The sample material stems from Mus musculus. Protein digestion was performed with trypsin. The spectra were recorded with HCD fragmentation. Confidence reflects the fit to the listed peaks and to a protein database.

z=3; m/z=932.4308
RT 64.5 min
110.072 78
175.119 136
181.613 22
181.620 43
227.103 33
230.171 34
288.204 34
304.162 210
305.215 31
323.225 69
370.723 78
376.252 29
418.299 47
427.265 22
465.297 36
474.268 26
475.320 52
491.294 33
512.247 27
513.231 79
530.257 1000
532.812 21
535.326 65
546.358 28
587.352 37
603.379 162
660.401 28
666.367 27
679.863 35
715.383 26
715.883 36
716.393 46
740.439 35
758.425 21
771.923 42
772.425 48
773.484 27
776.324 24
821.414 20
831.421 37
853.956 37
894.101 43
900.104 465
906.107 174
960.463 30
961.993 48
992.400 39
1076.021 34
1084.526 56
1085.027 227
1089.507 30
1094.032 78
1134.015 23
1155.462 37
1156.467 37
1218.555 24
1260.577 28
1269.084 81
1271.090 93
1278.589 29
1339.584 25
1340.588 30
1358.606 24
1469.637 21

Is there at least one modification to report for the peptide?
Yes; a TMTpro tag on the N-terminus, phosphorylation on S7 and carbamidomethylation on C8.

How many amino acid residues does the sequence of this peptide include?
It contains 20 residues.

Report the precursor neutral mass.
From (m/z − 1.00728) × 3 we get 2794.271 Da.

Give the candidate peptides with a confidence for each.
1. [TMTpro]-LQNLRAS[Phospho]C[Carbamidomethyl]EALYSEMDPEER: 99%

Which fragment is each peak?
175.119 (y1) | 227.103 (int(PE)) | 304.162 (y2) | 305.215 (whole tag) | 418.299 (b1) | 465.297 (b5 2+) | 512.247 (y4-H2O) | 513.231 (y4-NH3) | 530.257 (y4) | 535.326 (b7-H3PO4 2+) | 546.358 (b2) | 660.401 (b3) | 679.863 (b9-H3PO4 2+) | 715.383 (b10-H3PO4 2+) | 715.883 (b10-H3PO4 2+ M+1) | 771.923 (b11-H3PO4 2+) | 772.425 (b11-H3PO4 2+ M+1) | 773.484 (b4) | 776.324 (y6) | 992.400 (y8) | 1084.526 (b16-H3PO4 2+) | 1155.462 (y9) | 1156.467 (y9 M+1) | 1339.584 (y11) | 1340.588 (y11 M+1)